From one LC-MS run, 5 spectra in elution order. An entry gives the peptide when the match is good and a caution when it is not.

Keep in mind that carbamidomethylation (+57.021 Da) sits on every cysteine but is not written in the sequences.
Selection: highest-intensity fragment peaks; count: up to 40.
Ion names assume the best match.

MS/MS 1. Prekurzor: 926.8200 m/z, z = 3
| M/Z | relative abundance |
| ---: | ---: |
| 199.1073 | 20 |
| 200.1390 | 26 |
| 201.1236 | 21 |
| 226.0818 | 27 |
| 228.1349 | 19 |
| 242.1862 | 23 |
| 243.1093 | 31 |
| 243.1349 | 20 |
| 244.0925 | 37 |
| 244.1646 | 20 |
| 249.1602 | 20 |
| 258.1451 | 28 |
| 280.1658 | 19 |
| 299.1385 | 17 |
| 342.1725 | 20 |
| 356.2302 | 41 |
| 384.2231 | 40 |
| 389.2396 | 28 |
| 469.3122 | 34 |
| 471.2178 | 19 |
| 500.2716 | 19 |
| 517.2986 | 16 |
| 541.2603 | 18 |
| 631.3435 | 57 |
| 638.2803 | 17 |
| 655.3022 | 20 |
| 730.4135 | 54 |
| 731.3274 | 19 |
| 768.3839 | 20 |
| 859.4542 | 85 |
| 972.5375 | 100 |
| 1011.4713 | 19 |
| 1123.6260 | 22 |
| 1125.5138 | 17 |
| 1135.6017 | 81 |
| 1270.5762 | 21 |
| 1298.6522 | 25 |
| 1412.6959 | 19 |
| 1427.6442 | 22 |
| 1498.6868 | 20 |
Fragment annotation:
mz,ion
389.2396,y3
517.2986,y4
631.3435,y5
730.4135,y6
859.4542,y7
972.5375,y8
1135.6017,y9
1298.6522,y10
1412.6959,y11
242.1862,b2
356.2302,b3
469.3122,b4
258.1451,y2-H2O
500.2716,y4-NH3
199.1073,int PT
200.1390,int NI-CO
201.1236,int TV
226.0818,int NE-H2O
228.1349,int NI
243.1093,int NQ
243.1349,int LE
244.0925,int NE
471.2178,int NENL
541.2603,int PTVNE
655.3022,int PTVNEN
Plausible peptides:
- LKNIPTVNENLENYYLEVNQLEK as its M+1 isotope (prob. 90%)
Mods: none
Chemical formula: C124H197N31O41
Calculated monoisotopic mass: 2776.4283 Da
Cleavages seen: 12 of 22
Species: Homo sapiens

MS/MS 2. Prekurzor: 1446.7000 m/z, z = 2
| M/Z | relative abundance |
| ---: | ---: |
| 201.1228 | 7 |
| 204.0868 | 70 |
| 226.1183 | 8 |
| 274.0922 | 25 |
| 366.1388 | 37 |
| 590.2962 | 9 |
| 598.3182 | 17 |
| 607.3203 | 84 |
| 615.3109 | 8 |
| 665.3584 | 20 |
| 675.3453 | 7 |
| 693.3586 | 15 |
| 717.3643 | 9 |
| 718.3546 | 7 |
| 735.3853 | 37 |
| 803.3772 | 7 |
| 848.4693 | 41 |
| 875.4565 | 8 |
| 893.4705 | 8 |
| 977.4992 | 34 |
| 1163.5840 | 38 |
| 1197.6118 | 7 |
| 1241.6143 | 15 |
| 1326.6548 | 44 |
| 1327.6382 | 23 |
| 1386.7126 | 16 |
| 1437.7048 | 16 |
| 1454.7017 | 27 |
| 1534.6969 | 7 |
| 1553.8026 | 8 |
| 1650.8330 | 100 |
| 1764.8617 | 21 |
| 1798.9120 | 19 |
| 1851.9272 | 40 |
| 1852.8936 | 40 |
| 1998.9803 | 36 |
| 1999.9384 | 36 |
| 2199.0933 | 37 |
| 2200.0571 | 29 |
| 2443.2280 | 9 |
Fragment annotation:
mz,ion
607.3203,y5
735.3853,y6
848.4693,y7
977.4992,y8
1163.5840,y9
1326.6548,y10
1454.7017,y11
1553.8026,y12
1650.8330,y13
1764.8617,y14
1851.9272,y15
1998.9803,y16
2199.0933,y18
693.3586,b7
893.4705,b9
1241.6143,b12
590.2962,y5-NH3
717.3643,y6-H2O
718.3546,y6-NH3
675.3453,b7-H2O
875.4565,b9-H2O
1437.7048,precursor-NH3²⁺
201.1228,int SL
226.1183,int QP
803.3772,int PVQYWE
Plausible peptides:
- KASYSGVSLFSNPVQYWEIQPSTFR as its M+1 isotope (prob. 90%)
Mods: none
Chemical formula: C134H195N33O39
Calculated monoisotopic mass: 2890.4290 Da
Cleavages seen: 13 of 24
Species: Homo sapiens

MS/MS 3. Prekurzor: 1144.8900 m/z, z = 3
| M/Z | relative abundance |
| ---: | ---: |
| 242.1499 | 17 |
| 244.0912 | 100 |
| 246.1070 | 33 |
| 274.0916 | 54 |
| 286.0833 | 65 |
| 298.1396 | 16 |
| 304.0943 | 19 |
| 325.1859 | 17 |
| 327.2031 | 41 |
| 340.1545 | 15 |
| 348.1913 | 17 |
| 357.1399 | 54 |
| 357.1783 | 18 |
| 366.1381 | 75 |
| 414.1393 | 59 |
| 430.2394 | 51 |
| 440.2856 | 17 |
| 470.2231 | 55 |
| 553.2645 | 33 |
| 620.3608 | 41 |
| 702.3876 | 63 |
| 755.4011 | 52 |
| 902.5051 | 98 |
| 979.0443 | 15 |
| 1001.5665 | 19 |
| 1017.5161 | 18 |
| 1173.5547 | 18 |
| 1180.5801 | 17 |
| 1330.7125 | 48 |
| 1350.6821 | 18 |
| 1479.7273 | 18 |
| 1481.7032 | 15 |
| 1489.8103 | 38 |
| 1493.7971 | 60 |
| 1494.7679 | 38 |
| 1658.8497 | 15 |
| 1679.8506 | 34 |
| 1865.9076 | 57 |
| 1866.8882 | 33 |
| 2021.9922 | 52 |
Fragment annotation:
mz,ion
430.2394,y4
702.3876,y7
902.5051,y9
1001.5665,y10
1330.7125,y13
1493.7971,y14
1679.8506,y16
1865.9076,y18
2021.9922,y20
304.0943,b2
286.0833,b2-H2O
414.1393,b3-H2O
242.1499,int QL
348.1913,int SIF
Plausible peptides:
- [Carbamyl]-EMQLDGYSIFAIGVADADYSELVSIGSKPSAR (prob. 90%)
Mods: carbamylation on the N-terminus
Chemical formula: C150H234N38O52S
Calculated monoisotopic mass: 3431.6555 Da
Error: -2.1 ppm
Cleavages seen: 10 of 31
Species: Homo sapiens

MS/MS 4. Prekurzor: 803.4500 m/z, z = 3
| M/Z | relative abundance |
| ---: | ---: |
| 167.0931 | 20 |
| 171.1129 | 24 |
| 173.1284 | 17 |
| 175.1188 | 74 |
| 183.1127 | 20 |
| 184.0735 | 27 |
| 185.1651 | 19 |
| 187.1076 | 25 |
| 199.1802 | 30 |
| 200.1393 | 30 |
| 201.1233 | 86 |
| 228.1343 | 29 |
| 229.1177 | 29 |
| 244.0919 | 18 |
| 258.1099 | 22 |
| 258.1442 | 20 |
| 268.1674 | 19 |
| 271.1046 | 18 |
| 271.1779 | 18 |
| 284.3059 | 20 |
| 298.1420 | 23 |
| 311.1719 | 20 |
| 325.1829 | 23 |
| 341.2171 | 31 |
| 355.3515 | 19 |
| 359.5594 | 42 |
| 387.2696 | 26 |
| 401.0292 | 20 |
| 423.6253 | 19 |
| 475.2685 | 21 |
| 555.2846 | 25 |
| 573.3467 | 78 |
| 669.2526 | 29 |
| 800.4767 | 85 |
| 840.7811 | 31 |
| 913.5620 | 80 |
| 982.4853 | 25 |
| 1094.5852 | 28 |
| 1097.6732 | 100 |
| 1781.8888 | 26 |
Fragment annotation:
mz,ion
175.1188,y1
387.2696,y3
573.3467,y4
800.4767,y6
913.5620,y7
1097.6732,y9
229.1177,b2
271.1779,y2-NH3
201.1233,a2
171.1129,int VA
187.1076,int SV
200.1393,int LN-CO
228.1343,int LN
244.0919,int EN
258.1099,int EQ
258.1442,int SVA
341.2171,int LLN
Plausible peptides:
- VENPNSLLEQSVALLNLWVIR as its M+1 isotope (prob. 60%)
- VENPN[Deamidated]SLLEQSVALLNLWVIR (prob. 10%)
- VEN[Deamidated]PNSLLEQSVALLNLWVIR (prob. 10%)
- VENPNSLLEQ[Deamidated]SVALLNLWVIR (prob. 5%)
Species: Homo sapiens

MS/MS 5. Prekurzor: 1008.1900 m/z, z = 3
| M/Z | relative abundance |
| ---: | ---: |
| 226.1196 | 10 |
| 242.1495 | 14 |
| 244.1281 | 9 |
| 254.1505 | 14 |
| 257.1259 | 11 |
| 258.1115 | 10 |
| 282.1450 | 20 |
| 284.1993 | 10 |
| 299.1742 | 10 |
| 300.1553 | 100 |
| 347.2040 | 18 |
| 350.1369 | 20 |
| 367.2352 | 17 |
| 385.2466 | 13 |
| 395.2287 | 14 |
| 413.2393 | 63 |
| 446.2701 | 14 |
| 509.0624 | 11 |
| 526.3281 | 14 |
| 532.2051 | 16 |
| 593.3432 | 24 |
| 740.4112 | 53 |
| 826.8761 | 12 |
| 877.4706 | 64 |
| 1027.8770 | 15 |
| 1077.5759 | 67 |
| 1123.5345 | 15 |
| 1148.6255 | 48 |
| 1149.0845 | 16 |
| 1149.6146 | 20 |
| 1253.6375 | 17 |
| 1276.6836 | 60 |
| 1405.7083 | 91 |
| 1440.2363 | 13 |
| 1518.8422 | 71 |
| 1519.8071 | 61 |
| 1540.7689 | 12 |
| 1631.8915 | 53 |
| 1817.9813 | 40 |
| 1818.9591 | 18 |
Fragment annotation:
mz,ion
347.2040,y3
446.2701,y4
593.3432,y5
740.4112,y6
877.4706,y7
1077.5759,y9
1148.6255,y10
1276.6836,y11
1405.7083,y12
1631.8915,y14
1149.0845,y20²⁺
300.1553,b3
413.2393,b4
526.3281,b5
282.1450,b3-H2O
395.2287,b4-H2O
385.2466,a4
242.1495,int IQ
257.1259,int QAG
258.1115,int EQ
284.1993,int AVL
299.1742,int GQL
350.1369,int GEY
Plausible peptides:
- EAVLIQAGEYMGQLLEQASLHFFVTAR as its M+1 isotope (prob. 85%)
Mods: none
Chemical formula: C137H213N35O40S
Calculated monoisotopic mass: 3020.5430 Da
Cleavages seen: 14 of 26
Species: Homo sapiens

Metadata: organism=Homo sapiens. Lymph node metastases from patients with metastatic melanoma were profiled by shotgun proteomics to build a protein sequence database and search for biomarkers. This dataset holds the unfractionated tissue lysate digests; a sister dataset used SCX fractionation on a subset of the same tumors. Samples were also grouped into pigmentation and high-immune genomic subtypes for comparison of protein detection. Sample conditions: material: lymph node metastasis tissue; clinical group: metastatic melanoma; extract: unfractionated tryptic digest of tissue lysate; method: nano-LC C18, Q Exactive top10 DDA. Digest: trypsin. Fragmentation used: HCD.